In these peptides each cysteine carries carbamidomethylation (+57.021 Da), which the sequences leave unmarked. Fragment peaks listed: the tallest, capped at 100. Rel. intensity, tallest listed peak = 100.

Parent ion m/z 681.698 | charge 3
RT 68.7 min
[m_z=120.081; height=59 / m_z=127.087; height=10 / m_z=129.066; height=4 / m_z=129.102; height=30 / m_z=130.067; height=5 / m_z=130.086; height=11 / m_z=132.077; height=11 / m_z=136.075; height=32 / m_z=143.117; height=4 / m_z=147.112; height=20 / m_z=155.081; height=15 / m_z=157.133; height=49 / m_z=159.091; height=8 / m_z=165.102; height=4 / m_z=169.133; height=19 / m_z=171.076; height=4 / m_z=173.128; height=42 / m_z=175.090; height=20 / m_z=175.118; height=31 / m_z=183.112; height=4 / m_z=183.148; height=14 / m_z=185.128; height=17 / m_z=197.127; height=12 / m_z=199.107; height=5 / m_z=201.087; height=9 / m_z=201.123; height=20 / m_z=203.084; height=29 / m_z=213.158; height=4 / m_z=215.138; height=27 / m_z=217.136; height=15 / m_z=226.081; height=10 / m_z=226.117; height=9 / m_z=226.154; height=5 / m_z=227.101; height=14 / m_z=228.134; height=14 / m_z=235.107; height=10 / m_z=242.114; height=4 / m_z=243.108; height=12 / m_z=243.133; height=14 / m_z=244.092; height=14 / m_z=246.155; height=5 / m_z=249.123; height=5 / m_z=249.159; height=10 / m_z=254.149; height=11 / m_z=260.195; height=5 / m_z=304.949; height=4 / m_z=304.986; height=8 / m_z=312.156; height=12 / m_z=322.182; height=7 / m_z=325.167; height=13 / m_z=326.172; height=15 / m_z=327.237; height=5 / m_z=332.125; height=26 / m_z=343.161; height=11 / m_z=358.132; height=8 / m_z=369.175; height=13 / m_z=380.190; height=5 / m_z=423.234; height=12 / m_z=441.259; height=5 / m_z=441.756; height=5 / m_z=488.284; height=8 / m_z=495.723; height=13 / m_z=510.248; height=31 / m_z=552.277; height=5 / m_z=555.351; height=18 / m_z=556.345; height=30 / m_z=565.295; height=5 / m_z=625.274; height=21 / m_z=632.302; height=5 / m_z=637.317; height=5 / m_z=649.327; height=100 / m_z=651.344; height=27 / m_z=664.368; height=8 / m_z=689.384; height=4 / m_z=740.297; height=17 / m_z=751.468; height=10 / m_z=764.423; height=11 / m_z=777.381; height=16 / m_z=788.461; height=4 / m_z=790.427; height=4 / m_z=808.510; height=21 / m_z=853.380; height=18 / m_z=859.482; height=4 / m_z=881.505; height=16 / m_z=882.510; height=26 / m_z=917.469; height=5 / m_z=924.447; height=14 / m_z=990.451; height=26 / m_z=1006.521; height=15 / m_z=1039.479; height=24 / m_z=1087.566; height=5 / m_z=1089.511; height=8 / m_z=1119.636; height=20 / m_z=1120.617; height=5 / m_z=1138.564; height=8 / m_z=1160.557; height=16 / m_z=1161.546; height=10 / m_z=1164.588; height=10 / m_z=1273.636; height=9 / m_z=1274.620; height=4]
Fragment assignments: {"y1 +R": 175.12, "y2 +F": 322.18, "y3 +T": 423.23, "y4 +E": 552.28, "y5 +P": 649.33, "y5++": 325.17, "y6 +Q": 777.38, "y7 +F": 924.45, "y8 +D": 1039.48, "b3 +KVV": 327.24, "b5 +VE": 555.35, "b7 +PV": 751.47, "b11": 1119.64, "y5-NH3": 632.30, "y6-H2O++": 380.19, "y11-H2O": 1274.62, "internal PVG": 254.15, "internal PVD": 312.16, "internal VEP": 326.17, "internal GPVD": 369.18, "internal PVGPVD": 565.30, "immonium F": 120.08}
Assignment: KVVVEPVGPVDFQPETFR 99%
Intensity explained: 28%; Backbone bonds with an ion: 11 of 17; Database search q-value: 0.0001; Protein: Large ribosomal subunit protein mL37 (Mrpl37, Q921S7); Observed mass: 2042.072 Da; Stretches of unproven order: K1-V3, V4-E5, P6-V7, G8-V10

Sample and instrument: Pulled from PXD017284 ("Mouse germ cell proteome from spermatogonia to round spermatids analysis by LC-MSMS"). Species: Mus musculus. Peptides were produced with trypsin as the protease. Instrument: Q Exactive HF (fragmentation by HCD).